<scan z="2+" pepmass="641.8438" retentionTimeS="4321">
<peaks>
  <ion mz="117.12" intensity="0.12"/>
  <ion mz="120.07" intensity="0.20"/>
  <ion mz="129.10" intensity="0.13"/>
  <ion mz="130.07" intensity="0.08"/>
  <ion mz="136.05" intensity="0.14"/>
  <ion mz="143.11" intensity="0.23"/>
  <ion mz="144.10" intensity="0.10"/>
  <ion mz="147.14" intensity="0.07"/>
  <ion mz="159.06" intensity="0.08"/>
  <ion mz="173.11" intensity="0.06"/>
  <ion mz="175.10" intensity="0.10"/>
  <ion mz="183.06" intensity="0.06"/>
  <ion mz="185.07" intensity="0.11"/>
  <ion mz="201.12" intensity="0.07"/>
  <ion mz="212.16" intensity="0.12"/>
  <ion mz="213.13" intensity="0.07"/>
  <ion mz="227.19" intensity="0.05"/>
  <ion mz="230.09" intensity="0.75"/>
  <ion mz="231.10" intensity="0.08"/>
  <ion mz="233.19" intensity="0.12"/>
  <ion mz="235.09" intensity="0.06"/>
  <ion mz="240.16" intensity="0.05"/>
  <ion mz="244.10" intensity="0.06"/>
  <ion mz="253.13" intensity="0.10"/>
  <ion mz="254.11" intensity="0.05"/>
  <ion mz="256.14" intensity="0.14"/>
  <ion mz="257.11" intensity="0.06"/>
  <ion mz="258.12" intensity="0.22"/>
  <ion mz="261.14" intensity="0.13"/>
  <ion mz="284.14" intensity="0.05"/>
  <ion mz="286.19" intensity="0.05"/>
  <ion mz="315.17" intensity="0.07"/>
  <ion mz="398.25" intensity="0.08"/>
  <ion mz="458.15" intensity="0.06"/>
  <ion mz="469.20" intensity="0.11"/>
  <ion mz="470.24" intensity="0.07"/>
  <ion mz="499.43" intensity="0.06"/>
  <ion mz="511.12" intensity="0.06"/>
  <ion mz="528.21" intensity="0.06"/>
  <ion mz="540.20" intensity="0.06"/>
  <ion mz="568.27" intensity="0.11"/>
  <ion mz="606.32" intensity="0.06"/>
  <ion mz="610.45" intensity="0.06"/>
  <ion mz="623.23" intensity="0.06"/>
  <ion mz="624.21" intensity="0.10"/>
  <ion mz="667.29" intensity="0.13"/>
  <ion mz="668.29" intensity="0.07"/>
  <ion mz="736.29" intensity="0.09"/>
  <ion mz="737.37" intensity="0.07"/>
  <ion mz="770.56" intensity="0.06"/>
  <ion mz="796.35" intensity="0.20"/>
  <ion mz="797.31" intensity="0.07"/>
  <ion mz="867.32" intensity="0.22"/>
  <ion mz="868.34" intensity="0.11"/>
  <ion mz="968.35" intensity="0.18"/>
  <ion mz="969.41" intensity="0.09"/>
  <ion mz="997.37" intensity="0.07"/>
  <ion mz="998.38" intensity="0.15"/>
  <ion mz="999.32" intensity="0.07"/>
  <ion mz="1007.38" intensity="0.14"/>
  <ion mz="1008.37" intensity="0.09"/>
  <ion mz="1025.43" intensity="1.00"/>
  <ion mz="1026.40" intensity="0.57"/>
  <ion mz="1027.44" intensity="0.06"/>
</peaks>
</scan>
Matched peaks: 175.10 y1 | 469.20 y3 | 568.27 y4 | 667.29 y5 | 867.32 y7 | 968.35 y8 | 1025.43 y9 | 258.12 b2 | 315.17 b3 | 1007.38 y9-H2O | 240.16 b2-H2O | 398.25 b4-H2O | 117.12 a1 | 230.09 a2 | 796.35 y6 or b8-H2O | 120.07 immonium F | 668.29 y5 isotope | 868.34 y7 isotope | 969.41 y8 isotope | 1008.37 y9-H2O isotope | 1026.40 y9 isotope
Sequence: (cam)-SLGTAEVVFFR
Assignment confidence: 0.50
Measured neutral mass: 1281.673 Da

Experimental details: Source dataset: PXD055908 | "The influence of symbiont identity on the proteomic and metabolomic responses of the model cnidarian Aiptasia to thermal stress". Sample source (organism): Exaiptasia diaphana. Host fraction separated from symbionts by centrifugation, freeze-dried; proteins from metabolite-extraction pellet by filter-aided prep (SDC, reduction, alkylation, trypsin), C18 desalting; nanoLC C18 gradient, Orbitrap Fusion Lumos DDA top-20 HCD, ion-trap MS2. Proteins were digested with trypsin. MS instrument: Orbitrap Fusion Lumos | fragmentation: HCD. MS2 resolution: low (0.5 m/z tolerance).